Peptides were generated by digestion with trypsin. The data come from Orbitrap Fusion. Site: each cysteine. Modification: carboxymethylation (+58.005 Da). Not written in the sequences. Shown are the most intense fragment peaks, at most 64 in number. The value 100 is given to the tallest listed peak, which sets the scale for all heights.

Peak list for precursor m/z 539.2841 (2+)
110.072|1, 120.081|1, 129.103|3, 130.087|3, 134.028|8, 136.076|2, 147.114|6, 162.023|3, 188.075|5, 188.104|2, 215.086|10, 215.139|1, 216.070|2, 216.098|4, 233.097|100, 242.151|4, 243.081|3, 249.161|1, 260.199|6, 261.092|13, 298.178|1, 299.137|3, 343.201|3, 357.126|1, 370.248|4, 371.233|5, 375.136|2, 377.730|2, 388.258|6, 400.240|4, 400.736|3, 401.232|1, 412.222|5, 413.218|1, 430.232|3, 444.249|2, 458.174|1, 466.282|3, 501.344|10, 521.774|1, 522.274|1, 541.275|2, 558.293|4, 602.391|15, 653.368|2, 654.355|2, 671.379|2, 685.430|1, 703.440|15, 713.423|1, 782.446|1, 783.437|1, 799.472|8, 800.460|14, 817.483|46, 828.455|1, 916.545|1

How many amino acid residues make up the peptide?
9 amino acid residues.

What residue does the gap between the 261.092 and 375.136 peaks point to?
Taking the difference yields 114.044, in agreement with asparagine (N), residue mass 114.043.

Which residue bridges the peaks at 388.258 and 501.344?
Taking the difference yields 113.086, in agreement with leucine or isoleucine (L/I), residue mass 113.084.

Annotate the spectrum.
{"y1-H2O": 129.103, "y1-NH3": 130.087, "a1": 134.028, "y1": 147.114, "internal NT-CO": 188.104, "internal TL": 215.139, "internal NT": 216.098, "a2": 233.097, "internal LQ": 242.151, "b2-H2O": 243.081, "y2": 260.199, "b2": 261.092, "internal TLQ": 343.201, "b3-H2O": 357.126, "y3-H2O": 370.248, "y3-NH3": 371.233, "b3": 375.136, "y3": 388.258, "y7-H2O^2": 400.240, "y7-NH3^2": 400.736, "internal NTTL": 430.232, "internal TTLQ": 444.249, "b4-H2O": 458.174, "y4": 501.344, "y5": 602.391, "y6-H2O": 685.430, "y6": 703.440, "y7-H2O": 799.472, "y7-NH3": 800.460, "y7": 817.483, "y8": 916.545}

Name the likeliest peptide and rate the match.
CVNTTLQIK (confident)

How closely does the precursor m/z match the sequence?
Calc. m/z 539.2841, error 0.0 ppm.

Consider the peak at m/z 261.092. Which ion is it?
m/z 261.092 is assigned as b2, that is, the first 2 residues (CV), charge 1+.